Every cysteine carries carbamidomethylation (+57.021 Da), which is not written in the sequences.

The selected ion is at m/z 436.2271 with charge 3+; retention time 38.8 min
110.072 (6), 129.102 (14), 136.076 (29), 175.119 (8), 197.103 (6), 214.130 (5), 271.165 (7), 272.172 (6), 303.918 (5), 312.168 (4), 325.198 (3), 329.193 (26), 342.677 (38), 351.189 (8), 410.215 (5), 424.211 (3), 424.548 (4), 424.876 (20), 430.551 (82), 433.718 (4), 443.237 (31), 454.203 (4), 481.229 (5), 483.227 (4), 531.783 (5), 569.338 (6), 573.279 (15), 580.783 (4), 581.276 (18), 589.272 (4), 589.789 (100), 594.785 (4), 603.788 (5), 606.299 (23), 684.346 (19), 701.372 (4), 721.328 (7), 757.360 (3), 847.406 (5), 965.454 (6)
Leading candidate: KGRPFDYNGPR (confident)
PTMs: none
Elemental formula: C58H87N19O16
Monoisotopic mass: 1305.6578 Da
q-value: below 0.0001
Source protein: Protein disulfide-isomerase A4 (Pdia4, P08003)
Order not shown by the fragments: G2-R3, P4-F5
Marked peaks: y1 175.119; y2 272.172; y3 329.193; y4 443.237; y5 606.299; y6 721.328; y8 965.454; y8^2 483.227; y10^2 589.789; b6 701.372; b6^2 351.189; y3-17 312.168; y5-17 589.272; y10-18^2 580.783; y10-17^2 581.276; b3-17 325.198; b6-17 684.346; b6-17^2 342.677; b7-17 847.406; b7-17^2 424.211; b8-17^2 481.229; prec-17^3 430.551; int. GR 214.130; Imm-Y 136.076

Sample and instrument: Derived from Mus musculus. Sample conditions: genotype: wild type; health: healthy. Protease for the digest: trypsin. Spectra were acquired by HCD fragmentation; the instrument was Q Exactive HF-X.